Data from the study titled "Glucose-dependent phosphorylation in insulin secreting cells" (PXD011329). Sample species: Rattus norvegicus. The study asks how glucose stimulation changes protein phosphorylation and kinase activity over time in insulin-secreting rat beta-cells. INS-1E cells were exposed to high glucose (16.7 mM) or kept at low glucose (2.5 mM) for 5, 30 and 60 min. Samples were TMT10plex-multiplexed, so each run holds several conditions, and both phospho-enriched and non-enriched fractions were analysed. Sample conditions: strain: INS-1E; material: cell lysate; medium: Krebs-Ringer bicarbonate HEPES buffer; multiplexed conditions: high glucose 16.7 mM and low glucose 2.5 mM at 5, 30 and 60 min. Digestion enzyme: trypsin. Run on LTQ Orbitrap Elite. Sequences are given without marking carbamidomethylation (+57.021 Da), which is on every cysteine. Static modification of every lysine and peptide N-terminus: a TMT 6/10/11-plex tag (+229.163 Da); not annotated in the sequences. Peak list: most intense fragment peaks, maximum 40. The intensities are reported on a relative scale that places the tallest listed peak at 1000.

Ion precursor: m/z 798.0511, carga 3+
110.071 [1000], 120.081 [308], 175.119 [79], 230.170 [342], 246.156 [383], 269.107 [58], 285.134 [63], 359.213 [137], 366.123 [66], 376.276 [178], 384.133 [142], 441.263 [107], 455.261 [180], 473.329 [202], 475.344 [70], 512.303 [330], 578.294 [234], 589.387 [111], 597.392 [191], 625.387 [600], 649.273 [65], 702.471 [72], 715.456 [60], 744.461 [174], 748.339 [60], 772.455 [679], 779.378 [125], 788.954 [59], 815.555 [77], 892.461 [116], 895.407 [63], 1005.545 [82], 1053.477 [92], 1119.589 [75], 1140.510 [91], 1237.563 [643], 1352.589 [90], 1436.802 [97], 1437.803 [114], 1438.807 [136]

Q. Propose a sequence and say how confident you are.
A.
1. GPQLFHMDPSGTFVQCDAR, probability 0.99

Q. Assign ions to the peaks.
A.
- immonium H, 110.07
- immonium F, 120.08
- y1+, 175.12
- tag ion, 230.17
- y2+, 246.16
- int HM, 269.11
- int FH, 285.13
- int HMD, 384.13
- b6++, 455.26
- b3+, 512.30
- b8++, 578.29
- a4+, 597.39
- b4+, 625.39
- y5+, 649.27
- a5+, 744.46
- y6+, 748.34
- b5+, 772.46
- y7+, 895.41
- y9+, 1053.48
- y10+, 1140.51
- y11+, 1237.56
- y12+, 1352.59